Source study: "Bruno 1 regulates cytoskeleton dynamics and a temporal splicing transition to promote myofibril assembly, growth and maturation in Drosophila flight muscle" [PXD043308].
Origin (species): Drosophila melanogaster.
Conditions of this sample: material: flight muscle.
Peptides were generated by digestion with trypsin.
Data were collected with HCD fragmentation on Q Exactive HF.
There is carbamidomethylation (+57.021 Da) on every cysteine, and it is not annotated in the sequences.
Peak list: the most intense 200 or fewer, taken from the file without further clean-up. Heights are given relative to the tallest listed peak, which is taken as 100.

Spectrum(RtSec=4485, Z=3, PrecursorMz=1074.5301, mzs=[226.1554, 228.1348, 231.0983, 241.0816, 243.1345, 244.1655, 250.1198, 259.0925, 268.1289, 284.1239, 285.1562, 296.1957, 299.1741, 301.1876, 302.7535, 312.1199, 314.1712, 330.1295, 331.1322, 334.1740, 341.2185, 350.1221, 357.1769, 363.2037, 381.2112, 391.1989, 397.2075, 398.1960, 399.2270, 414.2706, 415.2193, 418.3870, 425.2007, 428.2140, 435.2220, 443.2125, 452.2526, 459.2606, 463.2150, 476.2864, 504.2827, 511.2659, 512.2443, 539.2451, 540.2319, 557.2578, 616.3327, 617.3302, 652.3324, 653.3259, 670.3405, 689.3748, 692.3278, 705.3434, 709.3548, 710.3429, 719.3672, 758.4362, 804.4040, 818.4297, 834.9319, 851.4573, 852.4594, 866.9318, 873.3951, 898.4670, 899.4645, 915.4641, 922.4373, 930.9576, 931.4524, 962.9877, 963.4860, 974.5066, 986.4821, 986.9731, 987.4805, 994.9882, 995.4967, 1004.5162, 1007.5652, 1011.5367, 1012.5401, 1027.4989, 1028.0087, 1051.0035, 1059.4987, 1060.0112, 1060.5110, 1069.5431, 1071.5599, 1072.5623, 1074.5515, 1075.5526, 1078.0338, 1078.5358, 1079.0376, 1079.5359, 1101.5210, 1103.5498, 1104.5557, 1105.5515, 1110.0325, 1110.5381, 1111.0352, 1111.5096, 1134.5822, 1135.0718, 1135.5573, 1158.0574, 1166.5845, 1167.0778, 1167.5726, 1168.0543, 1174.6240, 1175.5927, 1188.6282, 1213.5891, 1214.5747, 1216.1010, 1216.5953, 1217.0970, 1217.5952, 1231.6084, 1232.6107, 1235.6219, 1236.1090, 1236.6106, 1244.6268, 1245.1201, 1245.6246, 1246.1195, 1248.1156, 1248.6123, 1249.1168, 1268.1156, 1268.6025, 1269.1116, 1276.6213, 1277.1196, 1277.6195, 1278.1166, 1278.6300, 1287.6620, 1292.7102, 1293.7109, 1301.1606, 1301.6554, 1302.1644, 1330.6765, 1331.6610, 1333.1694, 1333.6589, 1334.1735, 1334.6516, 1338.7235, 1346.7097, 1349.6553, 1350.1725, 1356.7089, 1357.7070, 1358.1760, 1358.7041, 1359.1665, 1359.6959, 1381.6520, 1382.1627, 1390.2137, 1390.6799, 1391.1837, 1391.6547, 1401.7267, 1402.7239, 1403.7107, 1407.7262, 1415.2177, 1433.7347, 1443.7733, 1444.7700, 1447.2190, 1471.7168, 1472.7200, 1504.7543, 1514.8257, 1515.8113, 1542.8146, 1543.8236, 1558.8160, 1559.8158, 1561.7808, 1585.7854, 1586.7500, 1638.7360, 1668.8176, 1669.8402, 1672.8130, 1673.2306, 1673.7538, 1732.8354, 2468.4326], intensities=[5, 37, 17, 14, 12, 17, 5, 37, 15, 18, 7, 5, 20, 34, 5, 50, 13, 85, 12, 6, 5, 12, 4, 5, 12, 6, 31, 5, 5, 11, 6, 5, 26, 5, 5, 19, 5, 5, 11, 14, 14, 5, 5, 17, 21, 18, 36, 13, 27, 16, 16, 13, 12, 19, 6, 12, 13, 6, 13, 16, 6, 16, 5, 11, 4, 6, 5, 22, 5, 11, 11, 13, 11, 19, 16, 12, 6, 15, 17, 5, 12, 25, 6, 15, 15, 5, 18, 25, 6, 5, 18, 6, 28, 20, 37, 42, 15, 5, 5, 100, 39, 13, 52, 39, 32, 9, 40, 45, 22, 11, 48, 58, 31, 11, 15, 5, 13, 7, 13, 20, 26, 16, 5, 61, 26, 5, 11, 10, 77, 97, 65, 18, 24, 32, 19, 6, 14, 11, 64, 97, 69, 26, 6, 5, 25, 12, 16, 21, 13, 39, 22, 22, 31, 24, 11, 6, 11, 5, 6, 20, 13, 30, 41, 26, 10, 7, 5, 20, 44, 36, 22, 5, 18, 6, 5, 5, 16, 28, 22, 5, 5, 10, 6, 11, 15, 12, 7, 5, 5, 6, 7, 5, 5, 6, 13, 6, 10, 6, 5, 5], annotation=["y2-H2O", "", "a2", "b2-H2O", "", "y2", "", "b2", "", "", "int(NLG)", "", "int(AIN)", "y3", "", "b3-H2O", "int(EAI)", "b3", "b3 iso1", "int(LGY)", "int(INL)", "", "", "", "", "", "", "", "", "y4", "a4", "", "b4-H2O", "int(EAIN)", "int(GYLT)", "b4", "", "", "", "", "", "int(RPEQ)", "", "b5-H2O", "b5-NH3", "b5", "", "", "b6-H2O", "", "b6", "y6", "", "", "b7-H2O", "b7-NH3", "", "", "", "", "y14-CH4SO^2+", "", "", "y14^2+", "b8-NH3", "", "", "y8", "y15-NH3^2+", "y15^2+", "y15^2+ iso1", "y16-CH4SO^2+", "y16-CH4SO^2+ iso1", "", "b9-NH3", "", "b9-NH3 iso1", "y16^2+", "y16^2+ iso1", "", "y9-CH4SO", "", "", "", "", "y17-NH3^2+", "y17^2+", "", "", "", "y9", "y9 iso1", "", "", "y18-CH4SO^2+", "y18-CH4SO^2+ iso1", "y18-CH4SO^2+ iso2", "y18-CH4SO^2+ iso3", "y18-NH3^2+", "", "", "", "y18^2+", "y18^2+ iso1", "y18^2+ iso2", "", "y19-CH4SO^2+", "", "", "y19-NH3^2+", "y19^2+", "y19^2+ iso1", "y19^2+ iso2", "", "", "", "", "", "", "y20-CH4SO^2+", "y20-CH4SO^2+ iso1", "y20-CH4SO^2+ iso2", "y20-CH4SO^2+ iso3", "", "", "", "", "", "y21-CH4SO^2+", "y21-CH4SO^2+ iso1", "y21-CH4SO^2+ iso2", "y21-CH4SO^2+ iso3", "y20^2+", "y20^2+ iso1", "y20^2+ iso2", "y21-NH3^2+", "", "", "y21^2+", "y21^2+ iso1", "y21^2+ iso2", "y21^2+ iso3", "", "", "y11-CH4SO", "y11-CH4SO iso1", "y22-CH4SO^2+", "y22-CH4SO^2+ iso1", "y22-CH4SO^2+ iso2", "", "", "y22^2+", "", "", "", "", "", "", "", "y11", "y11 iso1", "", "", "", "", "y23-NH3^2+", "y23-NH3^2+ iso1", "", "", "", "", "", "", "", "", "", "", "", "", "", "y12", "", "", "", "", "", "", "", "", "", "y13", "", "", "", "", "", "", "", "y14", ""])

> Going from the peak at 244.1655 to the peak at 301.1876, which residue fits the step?
The gap equals 57.0221 and corresponds to glycine (G), which has a residue mass of 57.0215.

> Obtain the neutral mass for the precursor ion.
From (m/z − 1.00728) × 3 we get 3220.568 Da.

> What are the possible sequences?
EEAINLGYLTEQQFNDWVRPEQM[Oxidation]LGPK (99%)

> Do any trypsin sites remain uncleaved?
No.

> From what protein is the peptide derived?
fumarate hydratase (Fum1, Q8SXM1), residues 469 to 495.

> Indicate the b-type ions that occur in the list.
b2, b3, b4, b5 and b6.